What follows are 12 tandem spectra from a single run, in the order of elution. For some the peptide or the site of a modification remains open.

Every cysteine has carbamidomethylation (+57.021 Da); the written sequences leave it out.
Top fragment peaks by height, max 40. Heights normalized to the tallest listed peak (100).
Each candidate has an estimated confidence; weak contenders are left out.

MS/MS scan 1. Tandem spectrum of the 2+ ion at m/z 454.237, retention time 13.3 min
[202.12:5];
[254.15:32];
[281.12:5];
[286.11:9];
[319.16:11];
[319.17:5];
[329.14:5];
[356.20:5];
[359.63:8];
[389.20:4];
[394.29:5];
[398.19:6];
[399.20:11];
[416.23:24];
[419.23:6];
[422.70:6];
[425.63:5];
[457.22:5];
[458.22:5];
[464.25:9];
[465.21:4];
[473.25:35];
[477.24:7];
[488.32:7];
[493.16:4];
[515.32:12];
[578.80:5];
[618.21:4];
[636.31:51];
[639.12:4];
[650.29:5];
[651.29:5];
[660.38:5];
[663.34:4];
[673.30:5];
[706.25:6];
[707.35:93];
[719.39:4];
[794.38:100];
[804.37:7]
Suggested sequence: ISAYGPGSR
Estimated confidence: very strong, 99%
Other possibilities: -
Calculated monoisotopic mass: 906.4559 Da
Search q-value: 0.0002
Species: Brucella abortus
What each peak is:
[202.12:5] = ?;
[254.15:32] = b3-H2O;
[281.12:5] = ?;
[286.11:9] = ?;
[319.16:11] = ?;
[319.17:5] = y3;
[329.14:5] = ?;
[356.20:5] = ?;
[359.63:8] = ?;
[389.20:4] = ?;
[394.29:5] = ?;
[398.19:6] = ?;
[399.20:11] = ?;
[416.23:24] = y4;
[419.23:6] = ?;
[422.70:6] = ?;
[425.63:5] = ?;
[457.22:5] = ?;
[458.22:5] = ?;
[464.25:9] = ?;
[465.21:4] = ?;
[473.25:35] = y5;
[477.24:7] = ?;
[488.32:7] = ?;
[493.16:4] = ?;
[515.32:12] = ?;
[578.80:5] = ?;
[618.21:4] = ?;
[636.31:51] = y6;
[639.12:4] = ?;
[650.29:5] = ?;
[651.29:5] = ?;
[660.38:5] = ?;
[663.34:4] = ?;
[673.30:5] = ?;
[706.25:6] = ?;
[707.35:93] = y7;
[719.39:4] = ?;
[794.38:100] = y8;
[804.37:7] = ?

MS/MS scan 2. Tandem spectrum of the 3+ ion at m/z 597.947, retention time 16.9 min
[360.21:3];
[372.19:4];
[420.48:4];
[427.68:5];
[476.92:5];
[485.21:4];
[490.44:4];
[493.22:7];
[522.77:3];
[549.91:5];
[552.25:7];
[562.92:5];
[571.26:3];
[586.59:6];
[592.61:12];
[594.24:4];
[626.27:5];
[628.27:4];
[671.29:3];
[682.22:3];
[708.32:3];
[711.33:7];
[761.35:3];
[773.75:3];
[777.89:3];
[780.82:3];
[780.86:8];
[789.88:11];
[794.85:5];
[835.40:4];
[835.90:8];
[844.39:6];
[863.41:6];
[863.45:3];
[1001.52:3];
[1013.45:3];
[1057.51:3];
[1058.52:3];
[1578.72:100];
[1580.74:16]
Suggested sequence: NVGTFSEGHGVTTNESR
Estimated confidence: strong, 90%
Other possibilities: -
Calculated monoisotopic mass: 1790.8184 Da
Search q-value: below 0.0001
Species: Brucella abortus
What each peak is:
[360.21:3] = ?;
[372.19:4] = b4;
[420.48:4] = ?;
[427.68:5] = ?;
[476.92:5] = ?;
[485.21:4] = b10-NH3^2;
[490.44:4] = ?;
[493.22:7] = ?;
[522.77:3] = ?;
[549.91:5] = ?;
[552.25:7] = ?;
[562.92:5] = ?;
[571.26:3] = ?;
[586.59:6] = ?;
[592.61:12] = ?;
[594.24:4] = ?;
[626.27:5] = ?;
[628.27:4] = ?;
[671.29:3] = ?;
[682.22:3] = ?;
[708.32:3] = ?;
[711.33:7] = ?;
[761.35:3] = y14^2;
[773.75:3] = ?;
[777.89:3] = ?;
[780.82:3] = ?;
[780.86:8] = y15-H2O^2;
[789.88:11] = ?;
[794.85:5] = ?;
[835.40:4] = ?;
[835.90:8] = ?;
[844.39:6] = ?;
[863.41:6] = y8;
[863.45:3] = ?;
[1001.52:3] = ?;
[1013.45:3] = ?;
[1057.51:3] = y10;
[1058.52:3] = y10+i;
[1578.72:100] = y15;
[1580.74:16] = ?

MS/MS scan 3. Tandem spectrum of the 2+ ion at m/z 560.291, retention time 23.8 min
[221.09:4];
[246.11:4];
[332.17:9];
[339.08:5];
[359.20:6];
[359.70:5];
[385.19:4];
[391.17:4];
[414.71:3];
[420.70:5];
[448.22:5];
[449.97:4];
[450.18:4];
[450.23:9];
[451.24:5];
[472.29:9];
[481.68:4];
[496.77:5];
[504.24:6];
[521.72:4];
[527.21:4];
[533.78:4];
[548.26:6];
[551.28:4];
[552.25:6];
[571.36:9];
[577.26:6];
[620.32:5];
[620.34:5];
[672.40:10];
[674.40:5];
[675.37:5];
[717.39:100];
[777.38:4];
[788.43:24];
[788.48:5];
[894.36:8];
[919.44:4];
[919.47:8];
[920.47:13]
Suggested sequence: SLMAPAVSTSR
Estimated confidence: strong, 90%
Other possibilities: -
Calculated monoisotopic mass: 1118.5754 Da
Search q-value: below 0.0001
Species: Brucella abortus
What each peak is:
[221.09:4] = ?;
[246.11:4] = ?;
[332.17:9] = b3;
[339.08:5] = ?;
[359.20:6] = y7^2;
[359.70:5] = ?;
[385.19:4] = b4-H2O;
[391.17:4] = ?;
[414.71:3] = ?;
[420.70:5] = ?;
[448.22:5] = ?;
[449.97:4] = ?;
[450.18:4] = ?;
[450.23:9] = y4;
[451.24:5] = ?;
[472.29:9] = ?;
[481.68:4] = ?;
[496.77:5] = ?;
[504.24:6] = ?;
[521.72:4] = ?;
[527.21:4] = ?;
[533.78:4] = ?;
[548.26:6] = ?;
[551.28:4] = ?;
[552.25:6] = ?;
[571.36:9] = ?;
[577.26:6] = ?;
[620.32:5] = ?;
[620.34:5] = y6;
[672.40:10] = ?;
[674.40:5] = ?;
[675.37:5] = ?;
[717.39:100] = y7;
[777.38:4] = ?;
[788.43:24] = y8;
[788.48:5] = ?;
[894.36:8] = ?;
[919.44:4] = ?;
[919.47:8] = y9;
[920.47:13] = ?

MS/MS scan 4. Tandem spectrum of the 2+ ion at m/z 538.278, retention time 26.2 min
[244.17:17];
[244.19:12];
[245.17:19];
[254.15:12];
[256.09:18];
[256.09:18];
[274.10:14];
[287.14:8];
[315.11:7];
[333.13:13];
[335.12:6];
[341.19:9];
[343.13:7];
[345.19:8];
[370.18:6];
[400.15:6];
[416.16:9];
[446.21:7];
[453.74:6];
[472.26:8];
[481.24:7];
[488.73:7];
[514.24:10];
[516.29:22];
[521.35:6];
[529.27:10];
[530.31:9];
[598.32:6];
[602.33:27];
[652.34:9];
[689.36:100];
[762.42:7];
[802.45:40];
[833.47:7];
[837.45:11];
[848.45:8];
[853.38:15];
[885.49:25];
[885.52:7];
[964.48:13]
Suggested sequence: DGTISGGMIPK
Estimated confidence: strong, 90%
Other possibilities: -
Calculated monoisotopic mass: 1074.5379 Da
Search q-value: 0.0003
Species: Brucella abortus
What each peak is:
[244.17:17] = y2;
[244.19:12] = ?;
[245.17:19] = ?;
[254.15:12] = ?;
[256.09:18] = ?;
[256.09:18] = b3-H2O;
[274.10:14] = b3;
[287.14:8] = ?;
[315.11:7] = ?;
[333.13:13] = int SGGM;
[335.12:6] = ?;
[341.19:9] = ?;
[343.13:7] = ?;
[345.19:8] = y7^2;
[370.18:6] = ?;
[400.15:6] = ?;
[416.16:9] = ?;
[446.21:7] = ?;
[453.74:6] = ?;
[472.26:8] = y10-NH3^2;
[481.24:7] = ?;
[488.73:7] = ?;
[514.24:10] = ?;
[516.29:22] = ?;
[521.35:6] = ?;
[529.27:10] = precursor-H2O^2;
[530.31:9] = ?;
[598.32:6] = ?;
[602.33:27] = y6;
[652.34:9] = ?;
[689.36:100] = y7;
[762.42:7] = ?;
[802.45:40] = y8;
[833.47:7] = ?;
[837.45:11] = ?;
[848.45:8] = ?;
[853.38:15] = ?;
[885.49:25] = y9-H2O;
[885.52:7] = ?;
[964.48:13] = ?

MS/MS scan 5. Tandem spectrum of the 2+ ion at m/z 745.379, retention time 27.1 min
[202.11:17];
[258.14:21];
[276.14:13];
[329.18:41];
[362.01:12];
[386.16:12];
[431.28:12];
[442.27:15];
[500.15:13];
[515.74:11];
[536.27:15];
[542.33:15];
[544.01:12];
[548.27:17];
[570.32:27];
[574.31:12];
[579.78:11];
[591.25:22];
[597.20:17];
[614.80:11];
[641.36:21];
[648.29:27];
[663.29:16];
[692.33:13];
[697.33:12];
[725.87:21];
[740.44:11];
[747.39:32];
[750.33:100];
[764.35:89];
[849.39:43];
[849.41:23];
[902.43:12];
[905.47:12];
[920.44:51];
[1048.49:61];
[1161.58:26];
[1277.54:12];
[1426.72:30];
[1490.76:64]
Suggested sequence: SLGALQAVSDSNAEK
Estimated confidence: very strong, 99%
Other possibilities: -
Calculated monoisotopic mass: 1488.7420 Da
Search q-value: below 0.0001
Species: Brucella abortus
What each peak is:
[202.11:17] = ?;
[258.14:21] = b3;
[276.14:13] = ?;
[329.18:41] = b4;
[362.01:12] = ?;
[386.16:12] = ?;
[431.28:12] = ?;
[442.27:15] = b5;
[500.15:13] = ?;
[515.74:11] = y10-H2O^2;
[536.27:15] = ?;
[542.33:15] = a6;
[544.01:12] = ?;
[548.27:17] = y5;
[570.32:27] = b6;
[574.31:12] = ?;
[579.78:11] = ?;
[591.25:22] = ?;
[597.20:17] = ?;
[614.80:11] = ?;
[641.36:21] = b7;
[648.29:27] = ?;
[663.29:16] = y6;
[692.33:13] = ?;
[697.33:12] = ?;
[725.87:21] = ?;
[740.44:11] = b8;
[747.39:32] = ?;
[750.33:100] = y7;
[764.35:89] = ?;
[849.39:43] = y8;
[849.41:23] = ?;
[902.43:12] = y9-H2O;
[905.47:12] = ?;
[920.44:51] = y9;
[1048.49:61] = y10;
[1161.58:26] = y11;
[1277.54:12] = ?;
[1426.72:30] = ?;
[1490.76:64] = ?

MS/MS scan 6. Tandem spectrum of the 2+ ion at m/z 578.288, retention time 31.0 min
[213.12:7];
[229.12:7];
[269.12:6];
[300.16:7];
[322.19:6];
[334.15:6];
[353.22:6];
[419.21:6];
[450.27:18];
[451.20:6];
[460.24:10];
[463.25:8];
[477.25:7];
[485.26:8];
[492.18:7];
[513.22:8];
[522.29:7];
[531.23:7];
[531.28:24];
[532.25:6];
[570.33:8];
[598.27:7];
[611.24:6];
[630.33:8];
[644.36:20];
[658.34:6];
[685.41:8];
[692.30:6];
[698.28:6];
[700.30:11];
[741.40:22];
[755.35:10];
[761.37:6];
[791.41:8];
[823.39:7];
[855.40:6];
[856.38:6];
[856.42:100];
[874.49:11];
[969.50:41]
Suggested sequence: GEIDYQGFVK
Estimated confidence: strong, 90%
Other possibilities: -
Calculated monoisotopic mass: 1154.5608 Da
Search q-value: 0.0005
Species: Brucella abortus
What each peak is:
[213.12:7] = ?;
[229.12:7] = int ID;
[269.12:6] = ?;
[300.16:7] = b3;
[322.19:6] = ?;
[334.15:6] = ?;
[353.22:6] = ?;
[419.21:6] = ?;
[450.27:18] = y4;
[451.20:6] = ?;
[460.24:10] = ?;
[463.25:8] = ?;
[477.25:7] = ?;
[485.26:8] = y8^2;
[492.18:7] = ?;
[513.22:8] = ?;
[522.29:7] = ?;
[531.23:7] = ?;
[531.28:24] = ?;
[532.25:6] = ?;
[570.33:8] = ?;
[598.27:7] = ?;
[611.24:6] = ?;
[630.33:8] = ?;
[644.36:20] = ?;
[658.34:6] = ?;
[685.41:8] = ?;
[692.30:6] = ?;
[698.28:6] = ?;
[700.30:11] = ?;
[741.40:22] = y6;
[755.35:10] = ?;
[761.37:6] = ?;
[791.41:8] = ?;
[823.39:7] = ?;
[855.40:6] = ?;
[856.38:6] = ?;
[856.42:100] = y7;
[874.49:11] = ?;
[969.50:41] = y8

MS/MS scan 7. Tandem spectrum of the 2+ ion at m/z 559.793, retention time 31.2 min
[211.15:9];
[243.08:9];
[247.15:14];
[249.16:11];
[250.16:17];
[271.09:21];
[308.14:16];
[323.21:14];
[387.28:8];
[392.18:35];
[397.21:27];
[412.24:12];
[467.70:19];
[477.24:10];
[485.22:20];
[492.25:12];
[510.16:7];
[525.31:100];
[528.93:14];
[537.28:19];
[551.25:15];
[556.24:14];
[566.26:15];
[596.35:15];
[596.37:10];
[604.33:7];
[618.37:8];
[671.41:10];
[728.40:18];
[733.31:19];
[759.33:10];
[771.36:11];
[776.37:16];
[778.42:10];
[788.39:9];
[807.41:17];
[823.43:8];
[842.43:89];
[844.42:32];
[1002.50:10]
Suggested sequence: YLDMAPPGVR
Estimated confidence: strong, 90%
Other possibilities: -
Calculated monoisotopic mass: 1117.5590 Da
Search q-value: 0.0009
Species: Brucella abortus
What each peak is:
[211.15:9] = ?;
[243.08:9] = ?;
[247.15:14] = ?;
[249.16:11] = a2;
[250.16:17] = ?;
[271.09:21] = ?;
[308.14:16] = ?;
[323.21:14] = ?;
[387.28:8] = ?;
[392.18:35] = b3;
[397.21:27] = ?;
[412.24:12] = ?;
[467.70:19] = ?;
[477.24:10] = ?;
[485.22:20] = ?;
[492.25:12] = ?;
[510.16:7] = ?;
[525.31:100] = y5;
[528.93:14] = ?;
[537.28:19] = ?;
[551.25:15] = ?;
[556.24:14] = ?;
[566.26:15] = ?;
[596.35:15] = y6;
[596.37:10] = ?;
[604.33:7] = ?;
[618.37:8] = ?;
[671.41:10] = ?;
[728.40:18] = ?;
[733.31:19] = ?;
[759.33:10] = ?;
[771.36:11] = ?;
[776.37:16] = ?;
[778.42:10] = ?;
[788.39:9] = ?;
[807.41:17] = ?;
[823.43:8] = ?;
[842.43:89] = y8;
[844.42:32] = ?;
[1002.50:10] = ?

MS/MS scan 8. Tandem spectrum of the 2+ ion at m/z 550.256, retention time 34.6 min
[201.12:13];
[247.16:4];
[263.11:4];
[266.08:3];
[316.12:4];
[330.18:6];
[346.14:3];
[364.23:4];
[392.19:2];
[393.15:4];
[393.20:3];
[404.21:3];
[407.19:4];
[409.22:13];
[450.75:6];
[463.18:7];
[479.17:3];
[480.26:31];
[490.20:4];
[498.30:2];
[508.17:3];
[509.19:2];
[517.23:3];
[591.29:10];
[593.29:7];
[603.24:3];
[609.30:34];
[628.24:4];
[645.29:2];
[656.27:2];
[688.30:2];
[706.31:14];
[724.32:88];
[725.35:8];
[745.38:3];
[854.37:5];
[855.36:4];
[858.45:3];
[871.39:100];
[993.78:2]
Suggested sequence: DLFDEAYAR
Estimated confidence: very strong, 99%
Other possibilities: -
Calculated monoisotopic mass: 1098.4982 Da
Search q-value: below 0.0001
Species: Brucella abortus
What each peak is:
[201.12:13] = a2;
[247.16:4] = ?;
[263.11:4] = ?;
[266.08:3] = ?;
[316.12:4] = int DEA;
[330.18:6] = ?;
[346.14:3] = ?;
[364.23:4] = ?;
[392.19:2] = y3-NH3;
[393.15:4] = ?;
[393.20:3] = ?;
[404.21:3] = ?;
[407.19:4] = ?;
[409.22:13] = y3;
[450.75:6] = ?;
[463.18:7] = ?;
[479.17:3] = ?;
[480.26:31] = y4;
[490.20:4] = ?;
[498.30:2] = ?;
[508.17:3] = ?;
[509.19:2] = ?;
[517.23:3] = ?;
[591.29:10] = y5-H2O;
[593.29:7] = ?;
[603.24:3] = ?;
[609.30:34] = y5;
[628.24:4] = ?;
[645.29:2] = ?;
[656.27:2] = ?;
[688.30:2] = ?;
[706.31:14] = y6-H2O;
[724.32:88] = y6;
[725.35:8] = ?;
[745.38:3] = ?;
[854.37:5] = ?;
[855.36:4] = ?;
[858.45:3] = ?;
[871.39:100] = y7;
[993.78:2] = ?

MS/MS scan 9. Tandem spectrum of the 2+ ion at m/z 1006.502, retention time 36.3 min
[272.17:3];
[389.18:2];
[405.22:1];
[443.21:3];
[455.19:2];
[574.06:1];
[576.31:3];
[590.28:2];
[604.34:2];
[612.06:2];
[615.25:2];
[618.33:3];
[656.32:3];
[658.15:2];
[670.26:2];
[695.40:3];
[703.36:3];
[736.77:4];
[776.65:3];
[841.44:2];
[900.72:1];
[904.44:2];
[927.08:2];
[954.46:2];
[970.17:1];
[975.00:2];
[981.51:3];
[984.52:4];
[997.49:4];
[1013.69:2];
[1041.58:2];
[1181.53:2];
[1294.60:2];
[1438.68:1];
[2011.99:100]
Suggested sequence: ALLEEFKYDNEM(ox)QIPR
Estimated confidence: weak, 60%
Other possibilities: another sequence or form - weak, 40%
What each peak is:
[272.17:3] = y2;
[389.18:2] = ?;
[405.22:1] = ?;
[443.21:3] = ?;
[455.19:2] = ?;
[574.06:1] = ?;
[576.31:3] = ?;
[590.28:2] = ?;
[604.34:2] = ?;
[612.06:2] = ?;
[615.25:2] = ?;
[618.33:3] = ?;
[656.32:3] = ?;
[658.15:2] = ?;
[670.26:2] = ?;
[695.40:3] = ?;
[703.36:3] = b6;
[736.77:4] = ?;
[776.65:3] = ?;
[841.44:2] = ?;
[900.72:1] = ?;
[904.44:2] = ?;
[927.08:2] = ?;
[954.46:2] = y8-CH4SO;
[970.17:1] = ?;
[975.00:2] = ?;
[981.51:3] = ?;
[984.52:4] = ?;
[997.49:4] = precursor-H2O^2;
[1013.69:2] = ?;
[1041.58:2] = ?;
[1181.53:2] = y9;
[1294.60:2] = ?;
[1438.68:1] = y11-H2O;
[2011.99:100] = precursor

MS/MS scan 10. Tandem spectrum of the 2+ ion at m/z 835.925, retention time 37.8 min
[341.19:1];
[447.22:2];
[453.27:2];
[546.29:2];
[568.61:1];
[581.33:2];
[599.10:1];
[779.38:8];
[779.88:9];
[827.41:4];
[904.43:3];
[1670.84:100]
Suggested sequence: IPLEQWTQEVNEGK
Estimated confidence: strong, 90%
Other possibilities: -
Calculated monoisotopic mass: 1669.8312 Da
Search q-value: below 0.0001
Species: Brucella abortus
What each peak is:
[341.19:1] = ?;
[447.22:2] = y4;
[453.27:2] = b4;
[546.29:2] = y5;
[568.61:1] = ?;
[581.33:2] = b5;
[599.10:1] = ?;
[779.38:8] = y13^2;
[779.88:9] = y13^2+i;
[827.41:4] = precursor-NH3^2;
[904.43:3] = y8;
[1670.84:100] = precursor

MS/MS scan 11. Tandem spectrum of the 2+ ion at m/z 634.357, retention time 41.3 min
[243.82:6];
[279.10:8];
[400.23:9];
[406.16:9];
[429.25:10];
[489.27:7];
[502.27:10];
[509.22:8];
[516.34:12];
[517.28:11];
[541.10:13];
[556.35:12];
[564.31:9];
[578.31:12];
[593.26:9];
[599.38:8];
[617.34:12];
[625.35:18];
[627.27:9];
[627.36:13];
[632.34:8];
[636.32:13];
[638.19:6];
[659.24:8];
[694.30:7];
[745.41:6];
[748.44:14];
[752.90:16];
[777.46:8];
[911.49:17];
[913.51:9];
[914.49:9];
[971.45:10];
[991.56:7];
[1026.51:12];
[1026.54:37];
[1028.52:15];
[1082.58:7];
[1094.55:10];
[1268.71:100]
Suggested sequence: IKDYIAELFR
Estimated confidence: strong, 90%
Other possibilities: -
Calculated monoisotopic mass: 1266.6972 Da
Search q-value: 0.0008
Species: Brucella abortus
What each peak is:
[243.82:6] = ?;
[279.10:8] = ?;
[400.23:9] = ?;
[406.16:9] = ?;
[429.25:10] = ?;
[489.27:7] = ?;
[502.27:10] = b4-H2O;
[509.22:8] = ?;
[516.34:12] = ?;
[517.28:11] = ?;
[541.10:13] = ?;
[556.35:12] = ?;
[564.31:9] = y4;
[578.31:12] = ?;
[593.26:9] = ?;
[599.38:8] = ?;
[617.34:12] = y5-H2O;
[625.35:18] = precursor-H2O^2;
[627.27:9] = ?;
[627.36:13] = ?;
[632.34:8] = ?;
[636.32:13] = ?;
[638.19:6] = ?;
[659.24:8] = ?;
[694.30:7] = ?;
[745.41:6] = ?;
[748.44:14] = y6;
[752.90:16] = ?;
[777.46:8] = ?;
[911.49:17] = y7;
[913.51:9] = ?;
[914.49:9] = ?;
[971.45:10] = ?;
[991.56:7] = ?;
[1026.51:12] = ?;
[1026.54:37] = y8;
[1028.52:15] = ?;
[1082.58:7] = ?;
[1094.55:10] = ?;
[1268.71:100] = ?

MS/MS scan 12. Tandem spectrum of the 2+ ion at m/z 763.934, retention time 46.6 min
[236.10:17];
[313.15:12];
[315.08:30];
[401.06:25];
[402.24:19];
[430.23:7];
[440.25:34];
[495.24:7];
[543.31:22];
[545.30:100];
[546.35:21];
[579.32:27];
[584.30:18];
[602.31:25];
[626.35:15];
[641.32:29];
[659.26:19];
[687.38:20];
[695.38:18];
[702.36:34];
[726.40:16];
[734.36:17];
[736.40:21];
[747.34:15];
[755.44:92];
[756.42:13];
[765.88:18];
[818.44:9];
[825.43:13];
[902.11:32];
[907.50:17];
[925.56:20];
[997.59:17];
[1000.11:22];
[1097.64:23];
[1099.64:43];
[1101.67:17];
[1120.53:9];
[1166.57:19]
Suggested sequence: TQSLTAGLPIPPGFK
Estimated confidence: strong, 90%
Other possibilities: -
Calculated monoisotopic mass: 1525.8504 Da
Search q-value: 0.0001
Species: Brucella abortus
What each peak is:
[236.10:17] = ?;
[313.15:12] = ?;
[315.08:30] = ?;
[401.06:25] = ?;
[402.24:19] = a4;
[430.23:7] = b4;
[440.25:34] = ?;
[495.24:7] = ?;
[543.31:22] = ?;
[545.30:100] = y5;
[546.35:21] = ?;
[579.32:27] = ?;
[584.30:18] = b6-H2O;
[602.31:25] = b6;
[626.35:15] = ?;
[641.32:29] = b7-H2O;
[659.26:19] = ?;
[687.38:20] = ?;
[695.38:18] = ?;
[702.36:34] = ?;
[726.40:16] = ?;
[734.36:17] = ?;
[736.40:21] = ?;
[747.34:15] = ?;
[755.44:92] = y7;
[756.42:13] = ?;
[765.88:18] = ?;
[818.44:9] = ?;
[825.43:13] = ?;
[902.11:32] = ?;
[907.50:17] = ?;
[925.56:20] = y9;
[997.59:17] = ?;
[1000.11:22] = ?;
[1097.64:23] = y11;
[1099.64:43] = ?;
[1101.67:17] = ?;
[1120.53:9] = ?;
[1166.57:19] = ?

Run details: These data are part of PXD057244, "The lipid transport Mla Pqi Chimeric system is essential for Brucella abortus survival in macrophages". Sample species: Brucella abortus. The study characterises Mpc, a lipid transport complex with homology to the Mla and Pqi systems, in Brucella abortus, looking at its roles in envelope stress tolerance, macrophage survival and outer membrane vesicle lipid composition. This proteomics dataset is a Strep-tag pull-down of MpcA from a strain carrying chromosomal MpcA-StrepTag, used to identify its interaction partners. Sample conditions: material: cell lysate; extract: Strep-tag affinity pull-down of MpcA (MagStrep XT beads). Cleaved with trypsin. Spectra from timsTOF Pro.